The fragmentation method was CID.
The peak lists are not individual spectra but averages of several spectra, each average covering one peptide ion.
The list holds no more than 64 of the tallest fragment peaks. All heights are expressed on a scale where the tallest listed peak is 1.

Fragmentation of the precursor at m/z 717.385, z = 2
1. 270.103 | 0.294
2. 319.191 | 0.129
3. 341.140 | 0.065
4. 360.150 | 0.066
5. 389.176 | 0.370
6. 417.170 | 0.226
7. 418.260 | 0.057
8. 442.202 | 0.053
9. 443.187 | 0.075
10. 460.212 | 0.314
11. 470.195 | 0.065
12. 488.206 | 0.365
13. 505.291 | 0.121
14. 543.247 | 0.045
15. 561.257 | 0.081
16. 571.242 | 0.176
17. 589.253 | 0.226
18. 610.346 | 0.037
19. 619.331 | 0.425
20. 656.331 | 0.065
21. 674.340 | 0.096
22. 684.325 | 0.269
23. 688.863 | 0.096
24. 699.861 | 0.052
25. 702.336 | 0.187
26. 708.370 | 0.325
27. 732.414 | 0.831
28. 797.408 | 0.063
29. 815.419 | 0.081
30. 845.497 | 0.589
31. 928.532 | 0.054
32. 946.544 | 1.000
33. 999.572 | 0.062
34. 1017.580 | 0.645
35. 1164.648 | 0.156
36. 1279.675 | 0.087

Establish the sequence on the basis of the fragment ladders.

Precursor (2+) at m/z 717.385: neutral mass 1432.755 Da.

Reading from the C-terminal end, the y series starts at water plus a proton (19.018):
y 319.191: +300.173 = residues not identified by this step
y 418.260: +99.069 = V
y 505.291: +87.031 = S
y 619.331: +114.040 = N
y 732.414: +113.083 = L/I
y 845.497: +113.083 = L/I
y 946.544: +101.047 = T
y 1017.580: +71.036 = A
y 1164.648: +147.068 = F
y 1279.675: +115.027 = D
From: last y ion; to: whole peptide (MH+); difference: 154.09 = perhaps G + P (order unknown)

The b series is read from the N-terminus and starts from a proton (1.007):
b 270.103: +269.096 = residues not identified by this step
b 417.170: +147.067 = F
b 488.206: +71.036 = A
b 589.253: +101.047 = T
b 702.336: +113.083 = L/I
b 815.419: +113.083 = L/I

Combined: [154.09 Da]DFATLLNSV[300.173 Da]. These steps give only the mass of each gap. Each L may be isoleucine.

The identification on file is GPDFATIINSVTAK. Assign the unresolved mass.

- GP: calculated 154.074, observed 154.09
- TAK: calculated 300.180, observed 300.173
Total: 1432.756 Da calculated, 1432.755 Da from the precursor.

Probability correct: 0.99
Peak assignments:
| m/z | ion |
|---|---|
| 270.103 | b3 |
| 319.191 | y3 |
| 360.150 | int(PDF) |
| 389.176 | a4 |
| 417.170 | b4 |
| 418.260 | y4 |
| 460.212 | a5 |
| 470.195 | b5-H2O |
| 488.206 | b5 |
| 505.291 | y5 |
| 561.257 | a6 |
| 571.242 | b6-H2O |
| 589.253 | b6 |
| 619.331 | y6 |
| 674.340 | a7 |
| 684.325 | b7-H2O |
| 688.863 | y13(2+) |
| 702.336 | b7 |
| 708.370 | p-H2O(2+) |
| 732.414 | y7 |
| 797.408 | b8-H2O |
| 815.419 | b8 |
| 845.497 | y8 |
| 928.532 | y9-H2O |
| 946.544 | y9 |
| 999.572 | y10-H2O |
| 1017.580 | y10 |
| 1164.648 | y11 |
| 1279.675 | y12 |